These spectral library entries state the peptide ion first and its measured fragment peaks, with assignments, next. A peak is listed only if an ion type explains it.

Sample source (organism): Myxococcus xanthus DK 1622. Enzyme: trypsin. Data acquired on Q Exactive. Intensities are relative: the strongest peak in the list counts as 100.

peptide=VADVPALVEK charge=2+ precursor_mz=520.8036
72.082/100.0 Imm-V
84.045/5.5 Imm-E-18
84.081/10.1 Imm-K-17
86.097/28.3 Imm-L/I
102.056/2.6 Imm-E
129.102/14.5 y1-18
130.086/3.0 y1-17
141.102/2.4 internal PA-28
143.118/41.5 a2
147.113/9.2 y1
169.097/9.8 internal PA
171.113/32.6 b2
187.108/14.0 internal DV-28
201.123/2.7 internal VE-28
215.102/1.6 internal DV
229.117/2.2 internal VE
258.145/4.4 a3
276.155/5.5 y2
282.181/17.3 internal PAL
286.139/47.6 b3
328.702/3.0 y6^2+
357.213/7.6 y3-18
375.224/9.1 y3
381.249/10.1 internal VPAL
383.191/3.6 internal ADVP
385.208/1.6 b4
488.307/4.7 y4
510.292/6.3 internal PALVE
559.345/1.9 y5
656.397/41.9 y6
755.466/5.3 y7
870.493/12.6 y8
941.527/8.2 y9
Chance of being right: 0.99

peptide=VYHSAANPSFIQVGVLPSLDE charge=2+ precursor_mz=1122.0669
157.098/3.1 internal VG
167.081/6.9 internal PS-18
183.149/1.3 internal LP-28
185.092/10.4 internal PS
186.088/1.5 internal AN
201.123/3.1 internal SL
211.145/2.5 internal LP
229.118/5.7 internal LD
242.150/2.3 internal IQ
263.088/8.3 y2
263.139/5.7 b2
270.180/1.5 internal GVL
280.166/15.4 internal LPS-18
298.175/13.3 internal LPS
376.171/7.4 y3
398.242/1.4 internal IQVG
400.197/3.6 b3
413.203/27.9 internal PSLD
463.204/3.8 y4
487.233/1.3 b4
528.751/2.3 b10-18^2+
540.257/2.3 b5-18
542.243/6.3 y5-18
558.268/4.4 b5
560.256/100.0 y5
573.304/2.8 internal PSFIQ
594.297/2.6 b11^2+
629.304/9.9 b6
658.332/4.4 b12^2+
672.369/2.4 internal PSFIQV
673.341/22.3 y6
707.865/2.4 b13^2+
715.354/3.0 a7
726.324/1.5 b7-17
736.371/5.2 b14^2+
743.346/24.5 b7
829.431/2.4 y8
927.434/4.0 b9
1056.495/5.3 b10-18
1074.500/12.3 b10
1170.561/1.4 b11-17
1187.582/15.7 b11
1315.643/10.2 b12
1414.712/11.8 b13
1471.727/5.9 b14
1570.800/15.1 b15
1667.875/2.3 y16-18
1683.889/16.8 b16
Chance of being right: 0.99

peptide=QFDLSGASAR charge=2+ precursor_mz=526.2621
84.045/11.1 Imm-Q-17
86.097/100.0 Imm-L/I
88.040/5.4 Imm-D
101.071/16.9 a1
112.087/4.9 Imm-R-17
120.081/18.8 Imm-F
158.093/7.6 y1-17
175.119/34.0 y1
183.113/3.7 internal LS-18
201.123/14.0 internal LS
246.156/3.6 y2
248.139/24.1 a2
258.124/14.0 b2-18
259.108/19.5 b2-17
276.136/6.0 b2
316.160/4.5 y3-17
333.188/10.0 y3
373.150/20.5 b3-18
374.133/17.0 b3-17
391.162/3.5 b3
404.226/6.5 y4
461.247/50.8 y5
486.235/4.5 b4-18
517.257/59.4 prec-18^2+
530.269/4.1 y6-18
548.279/88.1 y6
574.251/3.6 b5-17
661.363/28.9 y7
758.377/3.4 y8-18
776.391/55.1 y8
923.461/6.4 y9
Chance of being right: 0.99

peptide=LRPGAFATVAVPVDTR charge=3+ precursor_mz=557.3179
120.081/16.2 Imm-F
143.118/4.8 internal VA-28
155.082/5.3 internal PG
158.092/3.7 y1-17
169.134/9.8 internal VP-28
171.113/5.4 internal VA
173.129/5.6 internal TV-28
175.119/14.5 y1
197.128/5.2 internal VP
201.124/3.8 internal TV
226.119/3.5 internal PGA
253.166/7.4 b2-17
259.140/2.2 y2-17
270.193/7.8 b2
272.160/2.2 internal ATV
276.167/88.6 y2
294.161/32.8 y5^2+
312.155/6.2 internal PVD
321.690/1.9 b6^2+
357.209/7.1 b7^2+
374.168/2.6 y3-17
391.194/7.6 y3
398.727/27.4 b8-18^2+
407.732/16.8 b8^2+
448.261/20.4 b9-18^2+
457.267/6.3 b9^2+
490.263/7.4 y4
492.784/5.3 b10^2+
495.304/6.5 b5
569.305/1.8 y5-18
570.290/6.0 y5-17
587.315/100.0 y5
642.373/9.2 b6
685.414/4.4 a7
686.384/20.1 y6
713.410/12.4 b7
757.420/34.8 y7
786.462/4.2 a8
796.446/34.4 b8-18
814.457/26.0 b8
856.488/5.8 y8
885.529/5.8 a9
913.525/10.8 b9
956.568/9.1 a10
966.547/2.2 b10-18
984.562/28.0 b10
1055.640/7.2 a11
1083.628/4.2 b11
Chance of being right: 0.99

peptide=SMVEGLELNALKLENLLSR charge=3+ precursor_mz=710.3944
171.113/7.5 internal GL
173.129/2.0 internal LS-28
175.119/10.3 y1
186.087/2.0 internal NA
187.071/5.3 internal EG
191.085/89.8 a2
201.124/15.7 internal LS
215.138/3.8 internal LE-28
219.080/100.0 b2
228.134/2.0 internal LN
229.118/17.5 internal VE
243.134/9.8 internal LE
262.150/7.2 y2
286.140/10.7 internal VEG
299.171/6.9 internal LNA
300.156/13.4 internal EGL
318.149/20.6 b3
371.229/4.6 internal KLE
375.235/6.7 y3
428.216/2.0 internal ELNA
429.196/6.9 internal EGLE
602.363/13.2 y5
635.876/10.8 y11^2+
692.423/17.1 y12^2+
731.402/15.0 y6
747.933/5.4 y13-18^2+
756.940/19.1 y13^2+
813.485/11.5 y14^2+
841.993/67.2 y15^2+
844.488/33.8 y7
897.512/15.0 y16-18^2+
906.515/66.7 y16^2+
947.531/2.0 y17-17^2+
956.049/44.0 y17^2+
972.582/33.5 y8
1085.668/15.8 y9
1156.708/13.9 y10
1253.733/3.6 y11-17
1270.744/18.4 y11
1383.831/10.5 y12
1512.865/4.9 y13
Chance of being right: 0.99